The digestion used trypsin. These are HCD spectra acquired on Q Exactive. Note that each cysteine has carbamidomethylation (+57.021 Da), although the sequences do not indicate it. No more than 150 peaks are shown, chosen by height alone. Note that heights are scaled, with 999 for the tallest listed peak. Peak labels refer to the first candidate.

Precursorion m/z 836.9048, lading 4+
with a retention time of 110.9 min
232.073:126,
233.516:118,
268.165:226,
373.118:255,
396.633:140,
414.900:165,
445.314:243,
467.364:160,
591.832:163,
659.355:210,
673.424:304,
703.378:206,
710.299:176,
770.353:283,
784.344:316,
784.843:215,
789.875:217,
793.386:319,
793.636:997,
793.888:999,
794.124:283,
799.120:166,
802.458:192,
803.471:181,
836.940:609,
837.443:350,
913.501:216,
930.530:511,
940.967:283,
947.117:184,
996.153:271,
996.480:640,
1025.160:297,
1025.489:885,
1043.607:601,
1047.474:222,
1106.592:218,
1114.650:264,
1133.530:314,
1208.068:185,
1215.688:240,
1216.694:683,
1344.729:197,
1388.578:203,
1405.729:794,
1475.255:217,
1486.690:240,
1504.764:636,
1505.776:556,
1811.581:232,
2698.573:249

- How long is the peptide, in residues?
  Peptide length = 30 residues.

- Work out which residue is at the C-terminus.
  Lysine [K].

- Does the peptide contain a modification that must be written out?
  No reportable modification.

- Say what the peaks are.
  445.314 y4
673.424 y6 +VE
802.458 y7 +E
268.165 y7+++
930.530 y8 +Q
1043.607 y9 +L
1114.650 y10 +A
1215.688 y11 +T
1344.729 y12 +E
1504.764 y13 +C
940.967 y16++ +NYV
1208.068 y21++
947.117 y25+++
996.153 y26+++ +F
1025.160 y27+++ +S
793.386 b8
913.501 y8-NH3
996.480 y18-NH3++
1025.489 y27+++ 13C
1505.776 y13 13C

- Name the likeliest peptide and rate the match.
  SSPSFSSLHYQDAGNYVCETALQEVEGLKK
Probability: 99%

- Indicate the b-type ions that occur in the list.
  b8.

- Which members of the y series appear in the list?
  y4, y6, y7, y8, y9, y10, y11, y12, y13, y16, y21, y25, y26 and y27.